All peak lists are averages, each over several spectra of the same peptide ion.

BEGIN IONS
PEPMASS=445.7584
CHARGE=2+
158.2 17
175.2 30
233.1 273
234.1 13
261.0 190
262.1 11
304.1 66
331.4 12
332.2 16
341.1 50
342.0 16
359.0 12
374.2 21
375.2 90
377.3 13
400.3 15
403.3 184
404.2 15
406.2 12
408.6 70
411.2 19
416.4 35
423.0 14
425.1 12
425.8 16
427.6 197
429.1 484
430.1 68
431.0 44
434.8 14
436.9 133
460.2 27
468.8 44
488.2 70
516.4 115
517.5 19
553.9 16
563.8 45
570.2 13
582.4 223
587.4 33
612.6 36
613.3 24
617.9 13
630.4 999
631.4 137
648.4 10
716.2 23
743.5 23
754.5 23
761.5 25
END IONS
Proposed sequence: FINLVER
Probability: 0.99
Mods: none
Formula: C41H67N11O11
Bonds covered: 6 of 6
Organism: Schizosaccharomyces pombe
Marked peaks:
y_5 630.4
a_2 233.1
b_2 261.0
y_3 403.3
y_5 isotope 631.4
parent-18^2 436.9
y_4 516.4
b_3 375.2
b_4 488.2
y_2 304.1
b_5 587.4
y_1 175.2
y_5-17 613.3
y_6 743.5
y_4 isotope 517.5
y_3 isotope 404.2

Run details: Sample origin: Schizosaccharomyces pombe. Fragmentation technique: CID. MS2 resolution: low (0.5 m/z tolerance).